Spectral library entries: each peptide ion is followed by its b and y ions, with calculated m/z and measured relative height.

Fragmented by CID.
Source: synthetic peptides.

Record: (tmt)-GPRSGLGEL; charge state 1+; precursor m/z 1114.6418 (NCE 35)
540.346 | 10 [b3]; 627.378 | 4 [b4];
684.399 | 3 [b5]; 731.405 | 1 [y7];
797.483 | 4 [b6]; 828.457 | 14 [y8];
854.505 | 16 [b7]; 983.547 | 100 [b8]

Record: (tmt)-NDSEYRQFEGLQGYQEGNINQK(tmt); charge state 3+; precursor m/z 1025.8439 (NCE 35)
344.213 | 7 [b1]; 376.276 | 16 [y1];
459.240 | 48 [b2]; 497.743 | 7 [b6(2+)];
504.334 | 11 [y2]; 546.272 | 6 [b3];
561.773 | 4 [b7(2+)]; 618.377 | 33 [y3];
635.307 | 8 [b8(2+)]; 675.315 | 31 [b4];
690.359 | 1 [y10(2+)]; 699.828 | 47 [b9(2+)];
728.339 | 15 [b10(2+)]; 731.461 | 19 [y4];
754.389 | 1 [y11(2+)]; 784.881 | 18 [b11(2+)];
810.931 | 4 [y12(2+)]; 838.378 | 14 [b5];
839.442 | 6 [y13(2+)]; 845.504 | 10 [y5];
848.910 | 34 [b12(2+)]; 877.421 | 33 [b13(2+)];
902.526 | 66 [y6]; 903.963 | 24 [y14(2+)];
958.952 | 34 [b14(2+)]; 977.497 | 5 [y15(2+)];
994.479 | 18 [b6]; 1031.568 | 10 [y7];
1087.503 | 69 [b16(2+)]; 1116.014 | 14 [b17(2+)];
1119.577 | 7 [y17(2+)]; 1122.538 | 3 [b7];
1159.627 | 21 [y8]; 1173.035 | 48 [b18(2+)];
1201.109 | 66 [y18(2+)]; 1229.577 | 24 [b19(2+)];
1265.630 | 2 [y19(2+)]; 1269.606 | 6 [b8];
1286.599 | 20 [b20(2+)]; 1309.146 | 100 [y20(2+)];
1322.690 | 7 [y9]; 1350.628 | 18 [b21(2+)];
1366.659 | 6 [y21(2+)]; 1379.712 | 25 [y10];
1398.649 | 14 [b9]; 1455.670 | 2 [b10];
1507.770 | 5 [y11]; 1568.754 | 9 [b11];
1620.854 | 2 [y12]; 1677.876 | 15 [y13];
1696.813 | 5 [b12]; 1753.834 | 2 [b13];
1806.918 | 1 [y14]; 1916.898 | 3 [b14]

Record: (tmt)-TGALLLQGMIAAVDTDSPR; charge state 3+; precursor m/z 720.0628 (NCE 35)
272.172 | 12 [y2]; 359.204 | 19 [y3];
459.276 | 4 [b3]; 474.231 | 9 [y4];
522.770 | 3 [y10(2+)]; 572.361 | 6 [b4];
575.278 | 14 [y5]; 588.290 | 1 [y11(2+)];
616.801 | 4 [y12(2+)]; 680.830 | 4 [y13(2+)];
685.445 | 100 [b5]; 690.305 | 43 [y6];
737.372 | 3 [y14(2+)]; 789.374 | 29 [y7];
798.529 | 6 [b6]; 860.411 | 30 [y8];
885.975 | 1 [y17(2+)]; 914.485 | 5 [y18(2+)];
926.587 | 8 [b7]; 931.448 | 22 [y9];
983.609 | 8 [b8]; 1044.532 | 5 [y10];
1114.649 | 12 [b9]; 1227.733 | 4 [b10];
1232.594 | 1 [y12]; 1298.770 | 3 [b11];
1468.876 | 3 [b13]

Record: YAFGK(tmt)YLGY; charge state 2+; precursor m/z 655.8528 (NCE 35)
235.108 | 4 [b2]; 239.103 | 5 [y2];
352.187 | 6 [y3]; 382.176 | 3 [b3];
398.731 | 4 [b5(2+)]; 436.758 | 1 [y5(2+)];
439.198 | 2 [b4]; 465.268 | 3 [y6(2+)];
480.263 | 11 [b6(2+)]; 515.250 | 13 [y4];
536.805 | 100 [b7(2+)]; 538.803 | 99 [y7(2+)];
565.316 | 67 [b8(2+)]; 574.321 | 20 [y8(2+)];
796.456 | 23 [b5]; 872.508 | 5 [y5];
929.529 | 21 [y6]; 959.519 | 24 [b6];
1072.603 | 9 [b7]; 1076.598 | 7 [y7];
1129.624 | 1 [b8]

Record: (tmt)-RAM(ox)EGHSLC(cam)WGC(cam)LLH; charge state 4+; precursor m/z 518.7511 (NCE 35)
156.077 | 15 [y1]; 269.161 | 5 [y2];
271.641 | 1 [y4(2+)]; 300.152 | 8 [y5(2+)];
302.676 | 2 [b3(2+)]; 309.827 | 10 [b6(3+)];
338.838 | 24 [b7(3+)]; 367.197 | 38 [b4(2+)];
376.532 | 21 [b8(3+)]; 382.245 | 13 [y3];
386.271 | 3 [b1]; 393.192 | 11 [y6(2+)];
395.708 | 3 [b5(2+)]; 428.199 | 2 [y10(3+)];
429.876 | 89 [b9(3+)]; 447.206 | 20 [y11(3+)];
457.308 | 6 [b2]; 464.237 | 58 [b6(2+)];
473.207 | 62 [y7(2+)]; 490.220 | 14 [y12(3+)];
491.902 | 38 [b10(3+)]; 507.753 | 57 [b7(2+)];
510.910 | 7 [b11(3+)]; 529.749 | 5 [y8(2+)];
539.232 | 3 [y13(3+)]; 542.276 | 13 [y4];
562.911 | 6 [y14(3+)]; 564.295 | 100 [b8(2+)];
573.265 | 6 [y9(2+)]; 599.297 | 88 [y5];
601.948 | 61 [b13(3+)]; 604.344 | 5 [b3];
639.643 | 19 [b14(3+)]; 641.795 | 2 [y10(2+)];
644.310 | 45 [b9(2+)]; 670.305 | 3 [y11(2+)];
733.386 | 2 [b4]; 734.827 | 2 [y12(2+)];
737.350 | 6 [b10(2+)]; 765.861 | 6 [b11(2+)];
785.376 | 45 [y6]; 790.408 | 3 [b5];
845.876 | 14 [b12(2+)]; 902.418 | 25 [b13(2+)];
927.467 | 2 [b6]; 945.407 | 35 [y7]